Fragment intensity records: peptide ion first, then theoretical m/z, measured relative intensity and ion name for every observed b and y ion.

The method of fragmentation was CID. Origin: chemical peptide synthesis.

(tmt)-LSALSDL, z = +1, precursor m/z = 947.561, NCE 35
(343.2543 m/z, 10) <b1>
(430.2863 m/z, 15) <b2>
(501.3234 m/z, 28) <b3>
(614.4075 m/z, 37) <b4>
(701.4395 m/z, 21) <b5>
(816.4664 m/z, 100) <b6>

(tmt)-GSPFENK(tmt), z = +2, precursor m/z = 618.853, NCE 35
(287.1917 m/z, 17) <b1>
(374.2237 m/z, 43) <b2>
(376.2757 m/z, 58) <y1>
(383.7185 m/z, 2) <y4²⁺>
(432.2448 m/z, 6) <y5²⁺>
(471.2765 m/z, 5) <b3>
(475.7609 m/z, 5) <y6²⁺>
(490.3187 m/z, 51) <y2>
(747.3875 m/z, 45) <b5>
(766.4297 m/z, 9) <y4>
(861.4304 m/z, 21) <b6>
(863.4824 m/z, 100) <y5>
(950.5145 m/z, 14) <y6>

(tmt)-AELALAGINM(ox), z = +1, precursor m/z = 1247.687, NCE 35
(430.2499 m/z, 11) <b2>
(543.3340 m/z, 16) <b3>
(614.3711 m/z, 42) <b4>
(634.3229 m/z, 2) <y6>
(705.3600 m/z, 1) <y7>
(727.4551 m/z, 57) <b5>
(798.4922 m/z, 81) <b6>
(818.4440 m/z, 2) <y8>
(855.5137 m/z, 59) <b7>
(947.4866 m/z, 2) <y9>
(968.5978 m/z, 100) <b8>
(1082.6407 m/z, 52) <b9>

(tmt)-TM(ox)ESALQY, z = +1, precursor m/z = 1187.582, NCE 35
(478.2533 m/z, 3) <b2>
(607.2959 m/z, 8) <b3>
(694.3279 m/z, 9) <b4>
(765.3651 m/z, 24) <b5>
(857.3710 m/z, 2) <y7>
(878.4491 m/z, 59) <b6>
(1006.5077 m/z, 100) <b7>

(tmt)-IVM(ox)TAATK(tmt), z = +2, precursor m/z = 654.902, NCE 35
(343.2543 m/z, 100) <b1>
(376.2757 m/z, 67) <y1>
(442.3227 m/z, 93) <b2>
(477.3234 m/z, 43) <y2>
(548.3605 m/z, 70) <y3>
(589.3581 m/z, 34) <b3>
(619.3976 m/z, 60) <y4>
(690.4058 m/z, 25) <b4>
(720.4453 m/z, 67) <y5>
(761.4429 m/z, 34) <b5>
(832.4800 m/z, 22) <b6>
(867.4807 m/z, 43) <y6>
(933.5276 m/z, 20) <b7>
(966.5491 m/z, 81) <y7>

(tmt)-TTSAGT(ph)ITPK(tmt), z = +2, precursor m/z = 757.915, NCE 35
(331.2179 m/z, 4) <b1>
(376.2757 m/z, 50) <y1>
(432.2656 m/z, 7) <b2>
(434.7408 m/z, 1) <y5²⁺>
(463.2515 m/z, 3) <y6²⁺>
(473.3285 m/z, 100) <y2>
(498.7701 m/z, 1) <y7²⁺>
(519.2976 m/z, 7) <b3>
(542.2861 m/z, 9) <y8²⁺>
(574.3762 m/z, 34) <y3>
(590.3347 m/z, 8) <b4>
(647.3562 m/z, 13) <b5>
(687.4603 m/z, 59) <y4>
(828.3702 m/z, 5) <b6>
(868.4742 m/z, 2) <y5>
(925.4957 m/z, 4) <y6>
(941.4542 m/z, 6) <b7>
(996.5328 m/z, 3) <y7>
(1042.5020 m/z, 11) <b8>
(1083.5648 m/z, 5) <y8>
(1139.5547 m/z, 9) <b9>
(1184.6125 m/z, 5) <y9>